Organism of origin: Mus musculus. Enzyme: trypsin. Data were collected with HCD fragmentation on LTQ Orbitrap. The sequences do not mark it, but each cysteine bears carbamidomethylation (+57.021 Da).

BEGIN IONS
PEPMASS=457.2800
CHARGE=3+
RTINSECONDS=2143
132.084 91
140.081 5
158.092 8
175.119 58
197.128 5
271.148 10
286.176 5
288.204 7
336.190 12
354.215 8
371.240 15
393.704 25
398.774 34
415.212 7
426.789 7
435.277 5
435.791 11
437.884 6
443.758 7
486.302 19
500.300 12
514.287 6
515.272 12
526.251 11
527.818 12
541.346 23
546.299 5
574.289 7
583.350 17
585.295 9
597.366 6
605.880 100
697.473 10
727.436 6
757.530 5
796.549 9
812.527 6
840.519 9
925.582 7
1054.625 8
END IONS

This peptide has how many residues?
11 residues.

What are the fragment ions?
175.119 [y1 +R]; 371.240 [y3 +PV]; 541.346 [y5 +GI]; 697.473 [y6 +K(me2)]; 398.774 [y7++ +V]; 925.582 [y8 +E]; 1054.625 [y9 +E]; 527.818 [y9++]; 605.880 [y10++ +K(me2)]; 574.289 [b4]; 443.758 [b7++ +VK(me2)G]; 500.300 [b8++ +I]; 158.092 [y1-NH3]; 354.215 [y3-NH3]; 597.366 [y10-NH3++]; 132.084 [a1]; 546.299 [a4]; 197.128 [internal-PV]; 286.176 [internal-K(me2)E]; 514.287 [internal-K(me2)EEV]

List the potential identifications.
(me2)-MK(me2)EEVK(me2)GIPVR, 90%

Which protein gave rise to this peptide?
Chromosome-associated kinesin KIF4 (Kif4, P33174), residues 1 to 11; the same sequence is also encoded elsewhere (other genes: 1).